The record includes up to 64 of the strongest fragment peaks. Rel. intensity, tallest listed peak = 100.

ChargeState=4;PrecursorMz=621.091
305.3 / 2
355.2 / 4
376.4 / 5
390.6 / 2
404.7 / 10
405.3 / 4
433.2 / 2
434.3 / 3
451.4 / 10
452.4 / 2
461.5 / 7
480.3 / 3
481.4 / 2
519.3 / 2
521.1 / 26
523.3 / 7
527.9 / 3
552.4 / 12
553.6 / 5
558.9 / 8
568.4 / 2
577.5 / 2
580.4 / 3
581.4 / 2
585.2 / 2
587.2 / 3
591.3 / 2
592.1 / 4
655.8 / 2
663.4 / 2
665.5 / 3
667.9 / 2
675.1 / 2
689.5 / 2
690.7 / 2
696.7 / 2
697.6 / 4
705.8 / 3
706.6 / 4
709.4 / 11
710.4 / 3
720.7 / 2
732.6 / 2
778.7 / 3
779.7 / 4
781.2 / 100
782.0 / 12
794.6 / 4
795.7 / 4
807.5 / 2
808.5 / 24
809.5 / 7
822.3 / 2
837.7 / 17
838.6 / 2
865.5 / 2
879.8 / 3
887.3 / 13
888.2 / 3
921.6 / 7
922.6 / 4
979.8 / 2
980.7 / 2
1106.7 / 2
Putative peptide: [iTRAQ8plex]-AM[Oxidation]GEVLPDEEQEK[iTRAQ8plex]LLR (prob. 0.99)
Calculated mass: 2480.3406 Da
Share of listed intensity explained: 60%
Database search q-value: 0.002
Source protein: LAS1-like, ribosome biogenesis factor (Las1l, A0A096MJM8)
Stretches of unproven order: E9-R16
Annotation:
305.3 / 2 [unassigned]
355.2 / 4 [unassigned]
376.4 / 5 [b1]
390.6 / 2 [unassigned]
404.7 / 10 [unassigned]
405.3 / 4 [unassigned]
433.2 / 2 [unassigned]
434.3 / 3 [unassigned]
451.4 / 10 [unassigned]
452.4 / 2 [unassigned]
461.5 / 7 [unassigned]
480.3 / 3 [unassigned]
481.4 / 2 [unassigned]
519.3 / 2 [unassigned]
521.1 / 26 [y10^3]
523.3 / 7 [b2]
527.9 / 3 [unassigned]
552.4 / 12 [a3]
553.6 / 5 [unassigned]
558.9 / 8 [unassigned]
568.4 / 2 [unassigned]
577.5 / 2 [unassigned]
580.4 / 3 [b3]
581.4 / 2 [unassigned]
585.2 / 2 [unassigned]
587.2 / 3 [unassigned]
591.3 / 2 [unassigned]
592.1 / 4 [unassigned]
655.8 / 2 [unassigned]
663.4 / 2 [unassigned]
665.5 / 3 [unassigned]
667.9 / 2 [unassigned]
675.1 / 2 [y8^2]
689.5 / 2 [unassigned]
690.7 / 2 [unassigned]
696.7 / 2 [unassigned]
697.6 / 4 [unassigned]
705.8 / 3 [unassigned]
706.6 / 4 [unassigned]
709.4 / 11 [b4]
710.4 / 3 [b4 isotope]
720.7 / 2 [unassigned]
732.6 / 2 [y9^2]
778.7 / 3 [unassigned]
779.7 / 4 [unassigned]
781.2 / 100 [y10^2]
782.0 / 12 [unassigned]
794.6 / 4 [unassigned]
795.7 / 4 [unassigned]
807.5 / 2 [unassigned]
808.5 / 24 [b5]
809.5 / 7 [b5 isotope]
822.3 / 2 [unassigned]
837.7 / 17 [y11^2]
838.6 / 2 [unassigned]
865.5 / 2 [unassigned]
879.8 / 3 [unassigned]
887.3 / 13 [y12^2]
888.2 / 3 [unassigned]
921.6 / 7 [b6]
922.6 / 4 [b6 isotope]
979.8 / 2 [unassigned]
980.7 / 2 [unassigned]
1106.7 / 2 [unassigned]

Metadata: The sample originates from Rattus rattus. Protease: trypsin. Fragmentation: CID; instrument: LTQ Orbitrap Velos. Fragment tolerance: 0.5 m/z.